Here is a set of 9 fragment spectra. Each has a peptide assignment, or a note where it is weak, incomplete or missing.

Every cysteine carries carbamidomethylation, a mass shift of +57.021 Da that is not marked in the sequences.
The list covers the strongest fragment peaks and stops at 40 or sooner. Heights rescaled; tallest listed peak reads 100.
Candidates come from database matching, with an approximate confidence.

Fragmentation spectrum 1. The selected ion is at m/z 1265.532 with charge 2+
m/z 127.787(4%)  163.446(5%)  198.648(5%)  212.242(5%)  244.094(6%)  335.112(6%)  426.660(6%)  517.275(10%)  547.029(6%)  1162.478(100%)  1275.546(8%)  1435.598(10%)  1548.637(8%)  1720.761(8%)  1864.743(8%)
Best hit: ENFFQGSGDICLPCNCNPTGSR (90%)
Monoisotopic mass: 2529.0471 Da
What each peak is:
y5 517.275
y10 1162.478
y11 +L 1275.546
y12 +C 1435.598
b2 +EN 244.094

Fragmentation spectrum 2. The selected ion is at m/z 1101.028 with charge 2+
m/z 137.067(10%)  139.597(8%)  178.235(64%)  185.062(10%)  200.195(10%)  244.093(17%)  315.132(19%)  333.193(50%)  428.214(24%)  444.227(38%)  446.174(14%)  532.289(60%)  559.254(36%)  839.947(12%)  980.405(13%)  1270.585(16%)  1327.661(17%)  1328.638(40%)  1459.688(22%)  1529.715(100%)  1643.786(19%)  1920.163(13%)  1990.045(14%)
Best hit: IADQMIAMGHSDNATIAQWK (90%)
Monoisotopic mass: 2200.0405 Da
What each peak is:
y2 +WK 333.193
y4 +AQ 532.289
y14 1529.715
b4 428.214
b5 +M 559.254
y3-NH3 444.227
internal-DQ 244.093
internal-ADQ 315.132
internal-ADQM 446.174

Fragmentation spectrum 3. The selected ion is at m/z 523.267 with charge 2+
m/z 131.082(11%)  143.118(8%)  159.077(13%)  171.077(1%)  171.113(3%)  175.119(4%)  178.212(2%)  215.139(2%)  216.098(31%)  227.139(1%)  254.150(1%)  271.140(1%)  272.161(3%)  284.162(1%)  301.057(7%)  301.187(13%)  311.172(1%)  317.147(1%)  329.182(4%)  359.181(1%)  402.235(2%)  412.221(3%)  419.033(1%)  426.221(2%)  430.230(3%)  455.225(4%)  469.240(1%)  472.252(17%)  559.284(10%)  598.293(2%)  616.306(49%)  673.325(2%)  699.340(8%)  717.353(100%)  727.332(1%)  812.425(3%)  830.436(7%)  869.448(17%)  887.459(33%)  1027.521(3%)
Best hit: SAGLTGSPAER (99%)
Monoisotopic mass: 1044.5200 Da
Protein match: Serine hydroxymethyltransferase (LOC113491873, A0A7E5V9B9)
Location: 399-409
What each peak is:
y1 +R 175.119
y4 +PAE 472.252
y5 +S 559.284
y6 +G 616.306
y7 +T 717.353
y7^2+ 359.181
y8 +L 830.436
y9 +G 887.459
b2 +SA 159.077
b3 +G 216.098
b4 +L 329.182
b5 +T 430.230
y4-NH3 455.225
y5-H2O^2+ 271.140
y6-H2O 598.293
y7-H2O 699.340
y8-H2O 812.425
y9-H2O 869.448
b4-H2O 311.172
b5-H2O 412.221
b6-H2O 469.240
a2 131.082
a4 301.187
a5 402.235
internal-GL-CO 143.118
internal-GL 171.113
internal-LT 215.139
internal-GLT-H2O 254.150
internal-GLT 272.161

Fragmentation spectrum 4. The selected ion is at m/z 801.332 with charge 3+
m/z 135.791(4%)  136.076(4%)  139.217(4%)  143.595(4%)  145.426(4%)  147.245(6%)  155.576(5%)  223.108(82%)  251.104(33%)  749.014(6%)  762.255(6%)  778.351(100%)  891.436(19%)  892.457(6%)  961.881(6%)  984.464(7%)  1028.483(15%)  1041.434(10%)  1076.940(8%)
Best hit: SYAGTDGDEDEYAHLPSATCSR (60%); other (40%)
What each peak is:
y7 778.351
y8 +L 891.436
y9 +H 1028.483
y17^2+ 961.881
b2 +SY 251.104
a2 223.108
imm Y 136.076

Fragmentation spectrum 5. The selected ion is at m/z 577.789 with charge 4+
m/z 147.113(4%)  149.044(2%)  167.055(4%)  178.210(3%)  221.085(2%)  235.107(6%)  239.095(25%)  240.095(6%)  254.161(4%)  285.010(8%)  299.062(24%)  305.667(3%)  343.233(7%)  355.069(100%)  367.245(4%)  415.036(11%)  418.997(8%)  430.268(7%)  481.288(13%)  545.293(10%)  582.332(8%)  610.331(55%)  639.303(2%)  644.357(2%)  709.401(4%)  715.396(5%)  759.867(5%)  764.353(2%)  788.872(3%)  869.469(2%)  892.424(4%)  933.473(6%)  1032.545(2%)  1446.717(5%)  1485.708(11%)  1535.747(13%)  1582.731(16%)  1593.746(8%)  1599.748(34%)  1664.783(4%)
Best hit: RPLNEVNSNDHVAM(ox)AVDSPVK (99%)
Monoisotopic mass: 2307.1277 Da
Protein match: polo kinase (LOC113492842, A0A7E5VDF3)
Location: 308-328
What each peak is:
y1 +K 147.113
y3 +PV 343.233
y4 +S 430.268
y5 +D 545.293
y6 +V 644.357
y7 +A 715.396
y9 +AM(ox) 933.473
y10 +V 1032.545
y14 1485.708
y15 +N 1599.748
b2 +RP 254.161
b3 +L 367.245
b4 +N 481.288
b5 +E 610.331
b5^2+ 305.667
b6 +V 709.401
b13 1446.717
b14 +M(ox) 1593.746
b15 +A 1664.783
y9-CH4SO 869.469
y15-CH4SO 1535.747
y15-NH3 1582.731
b14-NH3^2+ 788.872
a5 582.332

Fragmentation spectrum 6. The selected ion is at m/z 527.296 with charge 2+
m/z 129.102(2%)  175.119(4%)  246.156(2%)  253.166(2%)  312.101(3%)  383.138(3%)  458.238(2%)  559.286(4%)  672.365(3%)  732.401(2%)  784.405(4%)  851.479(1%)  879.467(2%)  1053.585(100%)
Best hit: LREYGLFR (90%)
Monoisotopic mass: 1052.5767 Da
What each peak is:
y1 +R 175.119
y6 784.405
b6 732.401
b7 +F 879.467
b2-NH3 253.166
a7 851.479
precursor 1053.585

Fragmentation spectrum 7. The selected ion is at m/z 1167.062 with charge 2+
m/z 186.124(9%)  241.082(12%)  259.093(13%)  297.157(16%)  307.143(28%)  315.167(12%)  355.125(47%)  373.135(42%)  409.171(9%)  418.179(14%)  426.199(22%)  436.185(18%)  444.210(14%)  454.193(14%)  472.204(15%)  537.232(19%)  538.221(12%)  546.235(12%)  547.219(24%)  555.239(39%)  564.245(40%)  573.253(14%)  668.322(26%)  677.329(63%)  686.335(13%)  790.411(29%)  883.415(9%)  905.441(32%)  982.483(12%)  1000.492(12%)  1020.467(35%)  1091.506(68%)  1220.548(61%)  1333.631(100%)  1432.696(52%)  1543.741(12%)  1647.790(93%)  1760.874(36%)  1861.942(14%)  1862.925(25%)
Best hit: EENVTLSQVLEADDILQECK (99%)
Monoisotopic mass: 2332.1104 Da
What each peak is:
y2 +CK 307.143
y3 +E 436.185
y4 +Q 564.245
y5 +L 677.329
y6 +I 790.411
y7 +D 905.441
y8 +D 1020.467
y9 +A 1091.506
y10 +E 1220.548
y11 +L 1333.631
y12 +V 1432.696
y14 +SQ 1647.790
y15 +L 1760.874
b2 +EE 259.093
b3 +N 373.135
b4 +V 472.204
b5 +T 573.253
b6 +L 686.335
b9 +SQV 1000.492
y3-H2O 418.179
y4-H2O 546.235
y4-NH3 547.219
b2-H2O 241.082
b3-H2O 355.125
b4-H2O 454.193
b5-H2O 555.239
b6-H2O 668.322
b8-H2O 883.415
b9-H2O 982.483
a4 444.210
internal-NVT-H2O 297.157
internal-NVT 315.167

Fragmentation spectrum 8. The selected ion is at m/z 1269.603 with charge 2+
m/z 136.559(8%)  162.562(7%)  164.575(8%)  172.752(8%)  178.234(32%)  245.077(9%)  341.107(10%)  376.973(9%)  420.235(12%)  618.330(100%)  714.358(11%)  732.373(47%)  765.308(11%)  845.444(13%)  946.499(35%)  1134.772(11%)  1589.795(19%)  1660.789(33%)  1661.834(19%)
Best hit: DENYTAALADADQTITLNPTWSK (90%)
Monoisotopic mass: 2537.1922 Da
Protein match: Stress-induced-phosphoprotein 1 (LOC113497453, A0A7E5VWU5)
Location: 51-73
What each peak is:
y5 618.330
y6 +N 732.373
y7 +L 845.444
y8 +T 946.499
y14 1589.795
y15 +A 1660.789
b2 +DE 245.077
b7 765.308
y6-H2O 714.358
b3-H2O 341.107

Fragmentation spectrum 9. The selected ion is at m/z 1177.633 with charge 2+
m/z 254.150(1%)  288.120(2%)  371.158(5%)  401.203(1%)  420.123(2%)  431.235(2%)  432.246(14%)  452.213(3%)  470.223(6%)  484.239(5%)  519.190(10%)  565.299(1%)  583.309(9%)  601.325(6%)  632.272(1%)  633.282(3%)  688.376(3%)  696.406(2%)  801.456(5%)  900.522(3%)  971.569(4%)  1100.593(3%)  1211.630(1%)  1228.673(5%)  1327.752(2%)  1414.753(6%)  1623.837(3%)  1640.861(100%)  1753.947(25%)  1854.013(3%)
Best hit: ISEATVLPESVQEAVLSAVGQAR (99%)
Monoisotopic mass: 2353.2489 Da
Protein match: Disks large-associated protein 5 (LOC113498094, A0A7E5VZM5)
Location: 393-415
What each peak is:
y4 431.235
y7 +SAV 688.376
y8 +L 801.456
y9 +V 900.522
y10 +A 971.569
y11 +E 1100.593
y12 +Q 1228.673
y13 +V 1327.752
y14 +S 1414.753
y16 +PE 1640.861
b4 401.203
b6 +TV 601.325
b17 1753.947
y12-NH3 1211.630
y16-NH3 1623.837
b5-H2O 484.239
b6-H2O 583.309
b7-H2O 696.406
internal-SEA 288.120

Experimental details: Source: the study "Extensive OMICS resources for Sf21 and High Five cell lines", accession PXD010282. Species listed for the study: Spodoptera frugiperda and Trichoplusia ni. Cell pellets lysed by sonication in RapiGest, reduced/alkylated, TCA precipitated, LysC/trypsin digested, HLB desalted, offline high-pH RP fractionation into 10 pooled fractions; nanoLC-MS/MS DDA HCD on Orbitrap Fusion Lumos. Proteins were cut into peptides with trypsin. The peak lists were processed by MaxQuant, which moves fragments of known charge to their 1+ m/z.